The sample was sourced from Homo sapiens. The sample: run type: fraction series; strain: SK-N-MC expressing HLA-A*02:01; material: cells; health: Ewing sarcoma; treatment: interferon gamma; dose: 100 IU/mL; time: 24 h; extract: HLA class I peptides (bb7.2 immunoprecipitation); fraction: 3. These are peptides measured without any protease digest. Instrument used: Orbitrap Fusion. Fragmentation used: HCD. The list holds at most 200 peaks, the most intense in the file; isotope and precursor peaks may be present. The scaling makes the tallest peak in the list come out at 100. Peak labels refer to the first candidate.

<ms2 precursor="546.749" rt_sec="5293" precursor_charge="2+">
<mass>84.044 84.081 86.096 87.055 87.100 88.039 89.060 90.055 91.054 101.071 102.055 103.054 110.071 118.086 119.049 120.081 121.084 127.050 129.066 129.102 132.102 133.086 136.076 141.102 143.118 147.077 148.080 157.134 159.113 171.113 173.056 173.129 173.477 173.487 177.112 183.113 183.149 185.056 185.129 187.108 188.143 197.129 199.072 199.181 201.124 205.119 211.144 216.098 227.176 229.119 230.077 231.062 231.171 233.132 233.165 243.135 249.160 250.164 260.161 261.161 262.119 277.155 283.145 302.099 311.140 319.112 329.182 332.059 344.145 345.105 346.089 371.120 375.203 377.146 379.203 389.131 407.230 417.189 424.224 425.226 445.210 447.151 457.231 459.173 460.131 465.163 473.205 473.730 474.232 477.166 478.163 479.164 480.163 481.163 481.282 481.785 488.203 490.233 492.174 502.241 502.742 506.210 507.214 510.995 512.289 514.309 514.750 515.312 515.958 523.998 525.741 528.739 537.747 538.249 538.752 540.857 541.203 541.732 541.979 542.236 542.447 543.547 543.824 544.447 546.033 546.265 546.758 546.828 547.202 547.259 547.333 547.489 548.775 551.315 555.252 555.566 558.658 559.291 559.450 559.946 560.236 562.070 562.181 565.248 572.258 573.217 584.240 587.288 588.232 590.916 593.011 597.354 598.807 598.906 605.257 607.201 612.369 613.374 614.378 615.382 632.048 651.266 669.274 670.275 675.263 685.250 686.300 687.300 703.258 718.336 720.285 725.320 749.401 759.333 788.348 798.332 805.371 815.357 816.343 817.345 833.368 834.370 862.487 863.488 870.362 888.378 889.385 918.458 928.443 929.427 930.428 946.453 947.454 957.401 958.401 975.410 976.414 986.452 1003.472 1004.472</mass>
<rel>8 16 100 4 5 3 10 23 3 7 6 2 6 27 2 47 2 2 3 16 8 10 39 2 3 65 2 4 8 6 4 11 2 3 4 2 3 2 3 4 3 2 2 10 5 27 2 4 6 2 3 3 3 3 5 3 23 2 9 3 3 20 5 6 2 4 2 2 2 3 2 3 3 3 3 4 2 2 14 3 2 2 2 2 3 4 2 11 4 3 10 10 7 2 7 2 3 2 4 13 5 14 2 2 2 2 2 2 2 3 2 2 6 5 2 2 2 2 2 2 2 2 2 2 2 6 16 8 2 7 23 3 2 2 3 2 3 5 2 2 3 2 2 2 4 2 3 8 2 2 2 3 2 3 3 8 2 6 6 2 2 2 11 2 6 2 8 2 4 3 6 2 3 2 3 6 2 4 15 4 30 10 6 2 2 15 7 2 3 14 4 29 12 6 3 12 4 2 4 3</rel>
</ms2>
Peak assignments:
118.086: y1 +V
205.119: y2 +S
506.210: y5 +DGE
669.274: y6 +Y
816.343: y7 +F
929.427: y8 +L
277.155: b2 +YL
424.224: b3 +F
587.288: b4 +Y
759.333: b6 +DG
888.378: b7 +E
975.410: b8 +S
187.108: y2-18
488.203: y5-18
651.266: y6-18
798.332: y7-18
870.362: b7-18
957.401: b8-18
249.160: a2
559.291: a4
537.747: prec-18^2
173.056: internal DG
233.165: internal LF-28
261.161: internal LF
283.145: internal FY-28
302.099: internal DGE
311.140: internal FY
389.131: internal DGES
465.163: internal YDGE
84.044: imm E-18
86.096: imm L/I
88.039: imm D
102.055: imm E
120.081: imm F
136.076: imm Y
87.100: imm L/I 13C
121.084: imm F 13C
250.164: a2 13C
425.226: b3 13C
507.214: y5 13C
538.249: prec-18^2 13C
538.752: prec-18^2 13C2
670.275: y6 13C
817.345: y7 13C
889.385: b7 13C
930.428: y8 13C
958.401: b8-18 13C
976.414: b8 13C
Candidate: YLFYDGESV (prob. 99%)
Calculated mass: 1091.4811 Da | Backbone bonds with an ion: 7 of 8 | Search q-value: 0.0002 | Protein: Vacuolar protein sorting-associated protein 26A (VPS26A, O75436) | Residues: 40-48 | Stretches of unproven order: D5-G6
Apparently also in the isolation window: ILDDDNFLGA, 2+, precursor 546.76. Ions: y1 90.055, y2 147.077, b2 227.176, y3 260.161, y4 407.230, b4 457.231, b5 572.258, b6 686.300, b7 833.368, b8 946.453, b9 1003.472